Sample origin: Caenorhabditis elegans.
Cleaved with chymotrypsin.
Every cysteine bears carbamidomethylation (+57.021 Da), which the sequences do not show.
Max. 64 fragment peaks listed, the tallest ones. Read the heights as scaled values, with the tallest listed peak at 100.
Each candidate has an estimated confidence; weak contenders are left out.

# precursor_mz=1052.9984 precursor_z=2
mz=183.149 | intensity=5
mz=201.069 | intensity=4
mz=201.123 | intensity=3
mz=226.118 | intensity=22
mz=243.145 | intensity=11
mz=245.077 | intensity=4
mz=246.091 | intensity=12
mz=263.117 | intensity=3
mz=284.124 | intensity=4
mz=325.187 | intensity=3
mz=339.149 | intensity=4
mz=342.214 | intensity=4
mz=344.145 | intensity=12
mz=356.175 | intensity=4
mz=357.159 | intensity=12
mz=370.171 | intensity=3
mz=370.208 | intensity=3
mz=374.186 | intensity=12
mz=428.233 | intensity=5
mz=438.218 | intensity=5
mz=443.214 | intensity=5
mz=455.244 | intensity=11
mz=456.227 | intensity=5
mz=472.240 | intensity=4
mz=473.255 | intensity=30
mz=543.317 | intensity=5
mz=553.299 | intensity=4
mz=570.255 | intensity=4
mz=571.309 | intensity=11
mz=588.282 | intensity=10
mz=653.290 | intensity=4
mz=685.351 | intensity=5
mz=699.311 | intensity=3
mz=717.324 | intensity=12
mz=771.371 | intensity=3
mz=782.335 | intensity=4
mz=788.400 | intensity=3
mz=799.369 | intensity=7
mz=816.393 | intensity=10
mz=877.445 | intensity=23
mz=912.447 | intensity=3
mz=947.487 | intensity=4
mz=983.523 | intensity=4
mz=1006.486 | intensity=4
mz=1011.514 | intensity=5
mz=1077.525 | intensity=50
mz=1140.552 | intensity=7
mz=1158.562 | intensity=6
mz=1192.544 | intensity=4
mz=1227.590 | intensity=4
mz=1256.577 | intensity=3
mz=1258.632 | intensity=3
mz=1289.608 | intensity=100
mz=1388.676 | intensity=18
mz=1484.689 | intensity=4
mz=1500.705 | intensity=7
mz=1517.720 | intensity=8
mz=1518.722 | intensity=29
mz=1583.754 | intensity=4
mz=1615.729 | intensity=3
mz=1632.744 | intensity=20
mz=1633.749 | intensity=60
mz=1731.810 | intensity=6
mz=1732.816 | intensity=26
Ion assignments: 877.45 y7 | 1006.49 y8 | 1077.53 y9 | 1192.54 y10 | 1289.61 y11 | 1388.68 y12 | 1517.72 y13 | 1632.74 y14 | 1731.81 y15 | 246.09 b2 | 374.19 b3 | 473.26 b4 | 588.28 b5 | 717.32 b6 | 816.39 b7 | 1615.73 y14-NH3 | 356.18 b3-H2O | 357.16 b3-NH3 | 455.24 b4-H2O | 456.23 b4-NH3 | 699.31 b6-H2O | 799.37 b7-NH3 | 788.40 a7 | 243.15 NK internal | 245.08 DE internal | 284.12 PDA internal | 342.21 NKV internal | 344.15 VDE internal | 443.21 VDEV internal | 472.24 KVDE internal
Rank 1: MNKVDEVPDAETRELVEM
Assignment confidence: very strong, 99%
Mods: none; Elemental formula: C87H145N23O33S2; Monoisotopic mass: 2103.9817 Da; Bonds covered: 10 of 17; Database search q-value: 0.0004; Observed mass: 2103.982 Da; Order not fixed by the main ion series: M1-N2, T12-M18